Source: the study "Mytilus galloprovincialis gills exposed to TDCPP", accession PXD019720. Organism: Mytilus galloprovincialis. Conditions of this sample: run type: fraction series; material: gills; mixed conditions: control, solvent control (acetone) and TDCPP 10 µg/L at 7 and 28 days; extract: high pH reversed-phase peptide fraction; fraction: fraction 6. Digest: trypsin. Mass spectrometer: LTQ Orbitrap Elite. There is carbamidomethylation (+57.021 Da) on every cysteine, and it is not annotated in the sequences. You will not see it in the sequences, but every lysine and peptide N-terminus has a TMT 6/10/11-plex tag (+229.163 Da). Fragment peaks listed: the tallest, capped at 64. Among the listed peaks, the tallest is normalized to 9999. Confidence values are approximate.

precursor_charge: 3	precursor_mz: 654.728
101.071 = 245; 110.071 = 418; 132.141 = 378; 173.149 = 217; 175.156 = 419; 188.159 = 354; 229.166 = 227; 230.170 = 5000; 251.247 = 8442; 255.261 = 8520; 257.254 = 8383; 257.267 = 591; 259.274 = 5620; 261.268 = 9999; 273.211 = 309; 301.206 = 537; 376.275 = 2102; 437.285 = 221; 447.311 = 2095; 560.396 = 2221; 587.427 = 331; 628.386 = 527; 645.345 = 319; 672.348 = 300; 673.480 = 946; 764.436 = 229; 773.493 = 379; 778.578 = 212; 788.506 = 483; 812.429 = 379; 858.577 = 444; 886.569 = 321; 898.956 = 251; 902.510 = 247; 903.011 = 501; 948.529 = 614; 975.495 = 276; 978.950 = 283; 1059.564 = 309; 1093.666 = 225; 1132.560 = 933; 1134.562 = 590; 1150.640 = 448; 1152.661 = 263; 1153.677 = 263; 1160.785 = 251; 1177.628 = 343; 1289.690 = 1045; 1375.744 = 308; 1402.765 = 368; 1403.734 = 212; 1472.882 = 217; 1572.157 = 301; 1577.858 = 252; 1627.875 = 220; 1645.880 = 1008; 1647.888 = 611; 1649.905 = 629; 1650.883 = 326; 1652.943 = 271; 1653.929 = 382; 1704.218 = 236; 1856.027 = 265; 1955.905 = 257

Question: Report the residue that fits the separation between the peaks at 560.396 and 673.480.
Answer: A residue mass of 113.084, that of leucine or isoleucine (L/I), matches the observed gap of 113.084.

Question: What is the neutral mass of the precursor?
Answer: 1961.162 Da; that is (m/z − 1.00728) times 3.

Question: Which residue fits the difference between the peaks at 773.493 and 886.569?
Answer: The difference is 113.076, which corresponds to leucine or isoleucine (L/I), residue mass 113.084.

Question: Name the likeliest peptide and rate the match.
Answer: KEGLQCDILAK [firm, 99%]

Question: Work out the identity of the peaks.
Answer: 230.170: tag ion; 560.396: y3+; 376.275: y1+; 447.311: y2+; 1289.690: b7+; 673.480: y4+; 948.529: y6+; 788.506: y5+; 858.577: a4+; 773.493: b3+; 1402.765: b8+; 587.427: b1+; 886.569: b4+; 645.345: b7++; 1059.564: y7-NH3+; 1375.744: y10+; 101.071: immonium Q